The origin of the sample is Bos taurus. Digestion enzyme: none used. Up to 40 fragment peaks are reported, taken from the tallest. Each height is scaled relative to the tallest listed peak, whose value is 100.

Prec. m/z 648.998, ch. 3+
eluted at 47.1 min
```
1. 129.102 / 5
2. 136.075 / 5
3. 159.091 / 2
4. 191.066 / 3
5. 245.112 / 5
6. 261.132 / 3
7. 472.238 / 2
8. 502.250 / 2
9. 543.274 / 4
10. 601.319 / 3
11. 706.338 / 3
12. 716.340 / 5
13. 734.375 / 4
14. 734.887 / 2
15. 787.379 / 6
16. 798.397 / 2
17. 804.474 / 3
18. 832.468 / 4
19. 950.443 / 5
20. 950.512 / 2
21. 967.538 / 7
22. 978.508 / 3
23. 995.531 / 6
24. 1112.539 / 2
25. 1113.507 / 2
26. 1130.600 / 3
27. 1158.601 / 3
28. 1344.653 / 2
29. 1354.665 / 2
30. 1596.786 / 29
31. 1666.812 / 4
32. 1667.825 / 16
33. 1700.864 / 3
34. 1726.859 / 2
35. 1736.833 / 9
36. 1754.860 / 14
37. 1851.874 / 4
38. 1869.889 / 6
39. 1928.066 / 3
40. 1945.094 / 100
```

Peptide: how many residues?
15 residues.

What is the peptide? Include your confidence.
WKKEFIYYADVKEPE (very strong, 99%)

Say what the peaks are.
136.075 imm(Y)
159.091 imm(W)
245.112 y2
502.250 y4
601.319 y5
716.340 y6
787.379 y7
804.474 a6
832.468 b6
950.443 y8
967.538 a7
978.508 b7-NH3
995.531 b7
1113.507 y9
1130.600 a8
1158.601 b8
1344.653 b10
1700.864 b13

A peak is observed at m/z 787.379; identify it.
m/z 787.379 is due to y7, that is, the last 7 residues (ADVKEPE), charge 1+.

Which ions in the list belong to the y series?
y2, y4, y5, y6, y7, y8 and y9.

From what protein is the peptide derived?
small monomeric GTPase (RAB9A, Q08DW1), residues 101 to 115.

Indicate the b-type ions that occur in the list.
b6, b7, b8, b10 and b13.